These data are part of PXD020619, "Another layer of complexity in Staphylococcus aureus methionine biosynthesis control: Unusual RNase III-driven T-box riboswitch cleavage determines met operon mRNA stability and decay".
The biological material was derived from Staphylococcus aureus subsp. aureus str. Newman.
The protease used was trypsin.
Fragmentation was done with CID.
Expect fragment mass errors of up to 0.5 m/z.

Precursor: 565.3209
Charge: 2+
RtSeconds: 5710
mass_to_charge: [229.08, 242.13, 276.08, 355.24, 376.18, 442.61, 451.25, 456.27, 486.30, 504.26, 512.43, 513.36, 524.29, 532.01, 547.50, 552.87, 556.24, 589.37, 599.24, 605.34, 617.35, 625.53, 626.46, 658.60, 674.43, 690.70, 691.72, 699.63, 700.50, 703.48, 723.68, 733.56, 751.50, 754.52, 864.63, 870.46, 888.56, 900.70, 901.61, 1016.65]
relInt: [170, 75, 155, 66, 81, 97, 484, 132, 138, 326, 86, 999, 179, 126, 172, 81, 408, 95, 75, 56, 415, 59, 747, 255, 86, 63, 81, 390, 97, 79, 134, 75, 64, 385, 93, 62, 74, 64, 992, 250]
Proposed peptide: IDFQIGTLSK(+8) (confident)
Monoisotopic mass: 1128.6270 Da | Precursor error: +0.2 ppm | Matched intensity: 72% | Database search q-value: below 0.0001 | Protein match: Putative pyridoxal phosphate-dependent acyltransferase (SAV0550, P60121) | Measured neutral mass: 1128.627 Da | Residues the ladder does not order: S9-K10
What each peak is: {"y_2 +SK(+8)": 242.13, "y_3 +L": 355.24, "y_4 +T": 456.27, "y_5 +G": 513.36, "y_6 +I": 626.46, "y_7 +Q": 754.52, "y_8 +F": 901.61, "y_8^2+": 451.25, "y_9 +D": 1016.65, "b_2 +ID": 229.08, "b_3 +F": 376.18, "b_4 +Q": 504.26, "b_5 +I": 617.35, "b_6 +G": 674.43, "b_8 +TL": 888.56, "b_4-H2O": 486.30, "b_5-H2O": 599.24, "b_8-H2O": 870.46, "a_5": 589.37, "p-H2O^2+": 556.24}